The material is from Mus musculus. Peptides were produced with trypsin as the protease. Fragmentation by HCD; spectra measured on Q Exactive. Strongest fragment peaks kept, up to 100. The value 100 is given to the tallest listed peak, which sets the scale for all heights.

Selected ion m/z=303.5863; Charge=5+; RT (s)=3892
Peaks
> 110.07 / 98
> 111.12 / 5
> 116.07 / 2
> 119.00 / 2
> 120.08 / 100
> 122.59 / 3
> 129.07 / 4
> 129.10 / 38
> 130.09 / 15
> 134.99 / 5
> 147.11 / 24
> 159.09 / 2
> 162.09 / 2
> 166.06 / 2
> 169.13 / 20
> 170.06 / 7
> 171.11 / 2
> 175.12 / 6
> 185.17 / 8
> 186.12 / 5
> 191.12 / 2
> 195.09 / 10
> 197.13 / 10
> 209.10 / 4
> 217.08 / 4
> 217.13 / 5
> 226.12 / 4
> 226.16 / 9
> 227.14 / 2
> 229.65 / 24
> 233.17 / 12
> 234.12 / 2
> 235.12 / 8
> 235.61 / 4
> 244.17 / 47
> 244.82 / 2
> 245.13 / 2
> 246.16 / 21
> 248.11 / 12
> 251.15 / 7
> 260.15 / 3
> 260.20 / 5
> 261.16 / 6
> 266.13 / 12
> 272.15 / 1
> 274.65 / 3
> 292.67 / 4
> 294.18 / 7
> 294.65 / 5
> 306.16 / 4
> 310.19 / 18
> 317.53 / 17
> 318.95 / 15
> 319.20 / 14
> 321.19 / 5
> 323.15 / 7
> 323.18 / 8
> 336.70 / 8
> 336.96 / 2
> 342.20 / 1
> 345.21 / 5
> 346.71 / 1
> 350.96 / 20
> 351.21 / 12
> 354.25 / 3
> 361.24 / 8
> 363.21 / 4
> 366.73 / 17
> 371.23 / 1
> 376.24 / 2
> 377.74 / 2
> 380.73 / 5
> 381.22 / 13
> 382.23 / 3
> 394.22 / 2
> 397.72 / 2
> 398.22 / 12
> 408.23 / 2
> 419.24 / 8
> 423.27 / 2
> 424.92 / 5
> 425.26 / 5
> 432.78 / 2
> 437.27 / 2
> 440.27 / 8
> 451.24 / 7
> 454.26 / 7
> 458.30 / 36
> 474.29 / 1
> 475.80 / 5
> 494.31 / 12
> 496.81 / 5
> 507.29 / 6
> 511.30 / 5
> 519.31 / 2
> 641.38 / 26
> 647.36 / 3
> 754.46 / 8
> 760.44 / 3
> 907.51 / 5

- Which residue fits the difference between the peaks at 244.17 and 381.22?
  The spacing of 137.05 matches histidine (H), whose residue mass is 137.06.

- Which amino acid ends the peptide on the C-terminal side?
  Lysine, i.e. K.

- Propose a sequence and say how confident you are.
  IGAHGKPVIFLHPK
Probability correct: 0.99

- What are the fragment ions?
  147.11 is y1 +K | 244.17 is y2 +P | 122.59 is y2^2 | 381.22 is y3 +H | 191.12 is y3^2 | 494.31 is y4 +L | 641.38 is y5 +F | 321.19 is y5^2 | 754.46 is y6 +I | 377.74 is y6^2 | 475.80 is y8^2 +PV | 317.53 is y8^3 | 171.11 is b2 +IG | 760.44 is b8 | 380.73 is b8^2 | 437.27 is b9^2 +I | 129.10 is y1-H2O | 130.09 is y1-NH3 | 226.16 is y2-H2O | 227.14 is y2-NH3 | 363.21 is y3-H2O | 129.07 is int(GA) | 169.13 is int(PV-CO) | 186.12 is int(GK) | 195.09 is int(HG) | 197.13 is int(PV) | 209.10 is int(AH) | 233.17 is int(IF-CO) | 235.12 is int(HP) | 251.15 is int(LH) | 261.16 is int(IF) | 266.13 is int(GAH) | 323.15 is int(GAHG) | 323.18 is int(HGK) | 394.22 is int(AHGK) | 398.22 is int(FLH) | 511.30 is int(IFLH) | 110.07 is H immonium | 120.08 is F immonium

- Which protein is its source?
  Methylmalonyl-CoA epimerase, mitochondrial (Mcee, Q9D1I5), residues 153 to 166.

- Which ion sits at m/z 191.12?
  Peak m/z 191.12 -> y3^2: the last 3 residues (HPK), charge 2+.

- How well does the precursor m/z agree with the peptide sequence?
  Calculation gives m/z 303.5859, hence an error of +1.5 ppm.

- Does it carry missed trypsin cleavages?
  The peptide contains none.